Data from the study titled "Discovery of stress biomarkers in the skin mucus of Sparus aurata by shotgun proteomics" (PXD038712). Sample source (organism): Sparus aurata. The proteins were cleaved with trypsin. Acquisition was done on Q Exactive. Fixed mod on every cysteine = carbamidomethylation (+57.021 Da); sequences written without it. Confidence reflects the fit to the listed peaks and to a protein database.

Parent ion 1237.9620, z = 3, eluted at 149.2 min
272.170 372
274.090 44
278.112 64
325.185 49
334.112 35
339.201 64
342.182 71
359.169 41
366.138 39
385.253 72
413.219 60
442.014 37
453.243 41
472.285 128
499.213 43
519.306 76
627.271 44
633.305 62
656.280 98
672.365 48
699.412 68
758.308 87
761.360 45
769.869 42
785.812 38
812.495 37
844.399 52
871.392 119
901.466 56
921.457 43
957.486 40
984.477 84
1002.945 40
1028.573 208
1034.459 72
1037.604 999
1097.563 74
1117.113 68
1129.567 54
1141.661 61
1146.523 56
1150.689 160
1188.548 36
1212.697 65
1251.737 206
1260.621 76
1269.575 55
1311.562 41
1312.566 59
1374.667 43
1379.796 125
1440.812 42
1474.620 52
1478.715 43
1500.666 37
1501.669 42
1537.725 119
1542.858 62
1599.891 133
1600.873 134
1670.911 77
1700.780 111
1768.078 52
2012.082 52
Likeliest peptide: ILPGSEQQMLYNYYPLMAGYQTLPQLNISLPR
How sure: high
Modified residues: none
Calculated monoisotopic mass: 3710.8841 Da
Error: -5.4 ppm
Share of listed intensity explained: 62%
Bond coverage: 18 of 31
Precursor neutral mass: 3710.864 Da
Order not shown by the fragments: I1-M9, P15-M17, P24-Q25, N27-I28, P31-R32
Ions assigned:
ion	m/z
y2	272.17
y3	385.25
y4	472.29
y6	699.41
y7	812.50
y9	1037.60
y9²⁺	519.31
y10	1150.69
y11	1251.74
y12	1379.80
y13	1542.86
y14	1599.89
y15	1670.91
y18	2012.08
b9	984.48
b10	1097.56
b11	1260.62
b12	1374.67
b13	1537.73
b14	1700.78
internal YN	278.11
internal LPQ	339.20
internal PLM	342.18
internal PLMA	413.22
internal PQLN	453.24
internal PGSEQ	499.21
internal PGSEQQ	627.27
internal PLMAGY	633.31